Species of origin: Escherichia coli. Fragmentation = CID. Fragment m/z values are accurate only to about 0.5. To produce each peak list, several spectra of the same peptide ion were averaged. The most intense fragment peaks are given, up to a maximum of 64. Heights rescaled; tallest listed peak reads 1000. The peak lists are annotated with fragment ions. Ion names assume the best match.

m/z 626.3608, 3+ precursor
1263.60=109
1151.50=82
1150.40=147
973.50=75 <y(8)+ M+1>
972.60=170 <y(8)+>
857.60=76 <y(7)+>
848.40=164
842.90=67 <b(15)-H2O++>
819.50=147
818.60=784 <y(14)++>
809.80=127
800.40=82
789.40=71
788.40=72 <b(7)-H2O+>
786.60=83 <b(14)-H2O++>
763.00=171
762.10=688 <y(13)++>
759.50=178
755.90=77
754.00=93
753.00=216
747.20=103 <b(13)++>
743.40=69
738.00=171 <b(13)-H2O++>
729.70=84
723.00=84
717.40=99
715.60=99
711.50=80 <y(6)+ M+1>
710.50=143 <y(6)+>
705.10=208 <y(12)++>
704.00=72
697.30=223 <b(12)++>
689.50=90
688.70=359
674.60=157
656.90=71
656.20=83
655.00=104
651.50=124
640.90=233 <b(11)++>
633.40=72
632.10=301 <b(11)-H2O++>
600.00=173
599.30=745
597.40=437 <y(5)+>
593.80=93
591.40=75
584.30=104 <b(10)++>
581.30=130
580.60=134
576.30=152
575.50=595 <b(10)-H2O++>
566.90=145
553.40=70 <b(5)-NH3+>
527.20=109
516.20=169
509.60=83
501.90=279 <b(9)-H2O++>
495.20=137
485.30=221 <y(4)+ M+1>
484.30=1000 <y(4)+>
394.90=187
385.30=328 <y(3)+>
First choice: QLINTVHVDM[+15.9949]LIVPLR
Confidence: confident, 99%
Mods: oxidation on M10
Theoretical neutral mass: 1876.0604 Da
Cleavages seen: 9 of 15
Stretches of unproven order: Q1-L2, T5-V8, P14-R16